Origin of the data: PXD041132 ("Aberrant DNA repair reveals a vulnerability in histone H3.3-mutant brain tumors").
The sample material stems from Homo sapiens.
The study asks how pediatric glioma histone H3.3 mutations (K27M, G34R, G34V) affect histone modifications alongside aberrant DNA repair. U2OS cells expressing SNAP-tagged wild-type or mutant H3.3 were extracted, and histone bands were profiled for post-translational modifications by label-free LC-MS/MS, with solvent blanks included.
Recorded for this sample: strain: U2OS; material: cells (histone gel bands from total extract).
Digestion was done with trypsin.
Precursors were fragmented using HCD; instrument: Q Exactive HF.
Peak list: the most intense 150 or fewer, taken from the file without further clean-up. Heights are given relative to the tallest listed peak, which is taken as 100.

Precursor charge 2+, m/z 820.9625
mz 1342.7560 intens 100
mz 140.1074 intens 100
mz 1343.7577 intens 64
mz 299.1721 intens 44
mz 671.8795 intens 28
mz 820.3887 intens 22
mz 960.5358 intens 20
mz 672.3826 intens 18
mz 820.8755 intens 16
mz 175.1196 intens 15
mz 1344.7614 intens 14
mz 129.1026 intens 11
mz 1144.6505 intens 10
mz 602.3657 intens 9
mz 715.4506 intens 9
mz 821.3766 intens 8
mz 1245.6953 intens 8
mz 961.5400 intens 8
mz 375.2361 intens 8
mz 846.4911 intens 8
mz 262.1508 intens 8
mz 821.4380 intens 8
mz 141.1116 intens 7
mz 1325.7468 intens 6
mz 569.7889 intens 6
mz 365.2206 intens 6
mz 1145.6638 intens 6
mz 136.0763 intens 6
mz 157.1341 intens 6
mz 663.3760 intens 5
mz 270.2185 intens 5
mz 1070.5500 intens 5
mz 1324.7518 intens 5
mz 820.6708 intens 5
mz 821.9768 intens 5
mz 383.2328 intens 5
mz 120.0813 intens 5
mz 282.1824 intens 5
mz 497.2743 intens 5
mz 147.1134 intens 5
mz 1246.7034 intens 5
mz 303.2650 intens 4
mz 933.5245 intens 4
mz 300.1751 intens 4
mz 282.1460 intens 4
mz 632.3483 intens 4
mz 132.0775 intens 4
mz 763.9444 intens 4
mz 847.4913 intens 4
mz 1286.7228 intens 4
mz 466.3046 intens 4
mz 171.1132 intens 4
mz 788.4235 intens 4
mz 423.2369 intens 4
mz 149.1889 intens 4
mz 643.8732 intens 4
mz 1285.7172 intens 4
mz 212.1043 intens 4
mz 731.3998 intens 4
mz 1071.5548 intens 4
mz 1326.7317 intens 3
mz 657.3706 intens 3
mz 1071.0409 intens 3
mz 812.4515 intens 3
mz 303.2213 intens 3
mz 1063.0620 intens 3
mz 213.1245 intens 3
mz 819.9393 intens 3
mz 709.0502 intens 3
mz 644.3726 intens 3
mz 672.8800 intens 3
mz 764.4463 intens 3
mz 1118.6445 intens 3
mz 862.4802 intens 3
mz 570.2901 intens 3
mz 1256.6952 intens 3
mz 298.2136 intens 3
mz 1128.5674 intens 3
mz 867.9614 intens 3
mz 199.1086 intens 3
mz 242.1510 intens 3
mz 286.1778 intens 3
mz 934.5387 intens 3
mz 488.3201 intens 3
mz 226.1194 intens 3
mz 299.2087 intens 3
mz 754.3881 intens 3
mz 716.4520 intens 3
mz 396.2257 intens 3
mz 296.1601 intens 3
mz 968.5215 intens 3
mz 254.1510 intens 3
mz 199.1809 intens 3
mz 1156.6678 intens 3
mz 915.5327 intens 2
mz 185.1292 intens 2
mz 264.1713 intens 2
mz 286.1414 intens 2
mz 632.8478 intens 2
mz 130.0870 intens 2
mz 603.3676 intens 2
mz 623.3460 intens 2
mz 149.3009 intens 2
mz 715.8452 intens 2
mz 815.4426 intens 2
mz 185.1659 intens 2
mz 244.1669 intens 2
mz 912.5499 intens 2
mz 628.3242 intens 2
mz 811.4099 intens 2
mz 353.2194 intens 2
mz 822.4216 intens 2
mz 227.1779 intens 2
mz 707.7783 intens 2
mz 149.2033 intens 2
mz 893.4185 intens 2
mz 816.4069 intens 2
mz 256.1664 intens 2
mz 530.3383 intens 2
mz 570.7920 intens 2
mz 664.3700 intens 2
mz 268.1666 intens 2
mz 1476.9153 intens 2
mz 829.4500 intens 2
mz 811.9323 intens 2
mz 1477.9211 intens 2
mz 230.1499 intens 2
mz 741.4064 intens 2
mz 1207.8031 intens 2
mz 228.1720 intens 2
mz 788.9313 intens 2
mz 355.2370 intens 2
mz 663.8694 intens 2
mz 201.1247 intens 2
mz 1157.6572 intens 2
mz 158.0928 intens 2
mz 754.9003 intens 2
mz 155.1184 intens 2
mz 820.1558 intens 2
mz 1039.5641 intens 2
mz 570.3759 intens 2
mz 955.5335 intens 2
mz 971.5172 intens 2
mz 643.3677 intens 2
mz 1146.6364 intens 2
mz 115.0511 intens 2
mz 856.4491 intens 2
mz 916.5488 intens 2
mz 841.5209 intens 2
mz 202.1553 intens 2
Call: NK[+56.0262]PTK[+56.0262]NMINIISR, probability 90%
Molecular formula: C71H125N21O21S
Calculated mass: 1639.9080 Da
Matched intensity: 53%
Bond coverage: 12 of 12
Source protein: Arginine--tRNA ligase, cytoplasmic (RARS1, P54136)
Position in protein: 67-79
Protein's organism: Homo sapiens
Observed mass: 1639.910 Da
Stretches of unproven order: none
Annotated peaks: 1342.7560 y11+, 1343.7577 y11+ isotope, 299.1721 b2+, 671.8795 y11++, 960.5358 y8+, 672.3826 y11++ isotope, 175.1196 y1+, 1344.7614 y11+ 2nd isotope, 1144.6505 y9+, 602.3657 y5+, 715.4506 y6+, 1245.6953 y10+, 961.5400 y8+ isotope, 375.2361 y3+, 846.4911 y7+, 262.1508 y2+, 1325.7468 y11-NH3+, 365.2206 internal-K[+56.0262]PT-H2O, 1145.6638 y9+ isotope, 663.3760 b5-H2O+, 1324.7518 y11-H2O+, 383.2328 internal-K[+56.0262]PT, 282.1824 internal-K[+56.0262]P, 497.2743 b4+, 1246.7034 y10+ isotope, 300.1751 b2+ isotope, 282.1460 b2-NH3+, 763.9444 y12++, 847.4913 y7+ isotope, 171.1132 internal-PT-CO, 812.4515 p-NH3++, 672.8800 y11++ 2nd isotope, 764.4463 y12++ isotope, 199.1086 internal-PT, 286.1778 internal-TK[+56.0262], 488.3201 y4+, 716.4520 y6+ isotope, 396.2257 b3+, 199.1809 internal-II-CO, 603.3676 y5+ isotope, 623.3460 y10++, 227.1779 internal-II, 664.3700 b5-NH3+, 268.1666 internal-TK[+56.0262]-H2O, 829.4500 y7-NH3+, 201.1247 internal-IS, 158.0928 y1-NH3+, 1039.5641 b8+